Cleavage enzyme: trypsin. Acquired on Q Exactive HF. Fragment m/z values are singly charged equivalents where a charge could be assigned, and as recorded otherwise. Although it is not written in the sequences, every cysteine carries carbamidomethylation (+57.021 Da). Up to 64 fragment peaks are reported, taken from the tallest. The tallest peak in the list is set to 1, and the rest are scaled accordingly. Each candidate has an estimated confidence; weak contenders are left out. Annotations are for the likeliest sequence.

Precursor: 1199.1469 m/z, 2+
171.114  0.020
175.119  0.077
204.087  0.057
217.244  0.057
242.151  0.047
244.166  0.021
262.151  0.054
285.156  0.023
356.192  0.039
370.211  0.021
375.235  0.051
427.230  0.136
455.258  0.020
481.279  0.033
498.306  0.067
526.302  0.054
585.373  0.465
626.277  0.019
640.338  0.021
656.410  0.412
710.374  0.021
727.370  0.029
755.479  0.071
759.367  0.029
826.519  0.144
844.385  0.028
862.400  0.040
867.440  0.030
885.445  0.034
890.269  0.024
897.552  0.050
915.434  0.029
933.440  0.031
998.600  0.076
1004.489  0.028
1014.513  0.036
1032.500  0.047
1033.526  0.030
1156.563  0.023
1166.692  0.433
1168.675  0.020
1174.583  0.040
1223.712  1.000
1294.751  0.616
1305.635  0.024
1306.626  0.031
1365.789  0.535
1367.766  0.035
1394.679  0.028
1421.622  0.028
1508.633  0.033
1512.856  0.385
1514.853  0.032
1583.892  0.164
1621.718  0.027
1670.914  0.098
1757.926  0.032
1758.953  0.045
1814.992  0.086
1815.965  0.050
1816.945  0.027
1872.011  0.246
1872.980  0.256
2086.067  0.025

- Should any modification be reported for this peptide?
  Negative.

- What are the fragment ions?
  175.119 y1 +R | 262.151 y2 +S | 375.235 y3 +L | 585.373 y5 +PI | 656.410 y6 +A | 755.479 y7 +V | 826.519 y8 +A | 897.552 y9 +A | 998.600 y10 +T | 1166.692 y12 +PA | 1223.712 y13 +G | 1294.751 y14 +A | 1365.789 y15 +A | 1512.856 y16 +F | 1583.892 y17 +A | 1670.914 y18 +S | 1814.992 y20 +GS | 1872.011 y21 +G | 171.114 b2 +AV | 242.151 b3 +A | 370.211 b5 +AG | 427.230 b6 +G | 526.302 b7 +V | 640.338 b9 +GG | 727.370 b10 +S | 885.445 b12 +SA | 1032.500 b13 +F | 1174.583 b15 +AA | 867.440 b12-18 | 1014.513 b13-18 | 1156.563 b15-18 | 498.306 a7 | 285.156 internal-AGGV

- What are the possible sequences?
  1) AVAAGGVGGSSAFAAGPATAAVAPILSR, 99%

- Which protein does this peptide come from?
  Uncharacterized protein isoform X1 (wu:fj22d03, A0A8M9PYS6), residues 90 to 117; number of other genes with the same peptide: 1.